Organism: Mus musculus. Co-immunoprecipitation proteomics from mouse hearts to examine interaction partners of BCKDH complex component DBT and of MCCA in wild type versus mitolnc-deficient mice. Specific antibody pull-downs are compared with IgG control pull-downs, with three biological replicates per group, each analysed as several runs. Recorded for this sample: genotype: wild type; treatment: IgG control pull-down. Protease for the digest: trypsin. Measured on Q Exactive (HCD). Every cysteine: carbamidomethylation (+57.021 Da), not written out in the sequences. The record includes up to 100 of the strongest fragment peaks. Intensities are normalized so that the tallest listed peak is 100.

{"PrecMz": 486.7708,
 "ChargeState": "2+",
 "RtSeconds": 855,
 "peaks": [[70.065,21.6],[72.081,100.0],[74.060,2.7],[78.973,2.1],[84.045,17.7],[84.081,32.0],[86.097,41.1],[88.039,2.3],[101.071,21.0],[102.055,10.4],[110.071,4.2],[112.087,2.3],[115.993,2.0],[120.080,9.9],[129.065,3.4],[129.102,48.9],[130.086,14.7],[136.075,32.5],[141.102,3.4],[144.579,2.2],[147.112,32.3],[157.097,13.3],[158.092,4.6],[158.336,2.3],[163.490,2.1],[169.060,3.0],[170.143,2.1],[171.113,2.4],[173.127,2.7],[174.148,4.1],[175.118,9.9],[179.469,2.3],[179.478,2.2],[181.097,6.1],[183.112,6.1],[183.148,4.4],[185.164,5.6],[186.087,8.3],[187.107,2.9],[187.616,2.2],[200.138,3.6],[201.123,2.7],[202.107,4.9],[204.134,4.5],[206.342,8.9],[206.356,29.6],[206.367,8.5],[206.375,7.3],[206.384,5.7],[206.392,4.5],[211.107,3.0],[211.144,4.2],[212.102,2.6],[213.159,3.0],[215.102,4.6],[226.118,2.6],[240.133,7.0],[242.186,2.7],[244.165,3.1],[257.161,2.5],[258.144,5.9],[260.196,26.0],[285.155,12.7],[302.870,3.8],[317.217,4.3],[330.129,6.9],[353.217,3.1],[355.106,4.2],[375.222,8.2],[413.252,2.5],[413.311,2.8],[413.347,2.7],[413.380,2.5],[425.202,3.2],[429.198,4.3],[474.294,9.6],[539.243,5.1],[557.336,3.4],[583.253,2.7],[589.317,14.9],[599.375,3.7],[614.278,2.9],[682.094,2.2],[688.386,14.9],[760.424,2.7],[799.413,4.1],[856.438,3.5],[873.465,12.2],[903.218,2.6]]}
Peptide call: VGQVDVDIK
How sure: 0.99
Formula: C42H73N11O15 | Matched intensity: 59% | Species: Mus musculus
Ions assigned: immonium V = 72.081; immonium Q-NH3 = 84.045; immonium K-NH3 = 84.081; immonium L/I = 86.097; immonium D = 88.039; immonium Q = 101.071; a2+ = 129.102; y1-NH3+ = 130.086; y1+ = 147.112; b2+ = 157.097; int GQ-CO = 158.092; int GQ = 186.087; int VD-CO = 187.107; int VD = 215.102; y2-H2O+ = 242.186; a3+ = 257.161; y2+ = 260.196; b3+ = 285.155; int DVD = 330.129; y3+ = 375.222; int VDVD = 429.198; y4+ = 474.294; y5+ = 589.317; y6+ = 688.386; y7-NH3+ = 799.413; y8-NH3+ = 856.438; y8+ = 873.465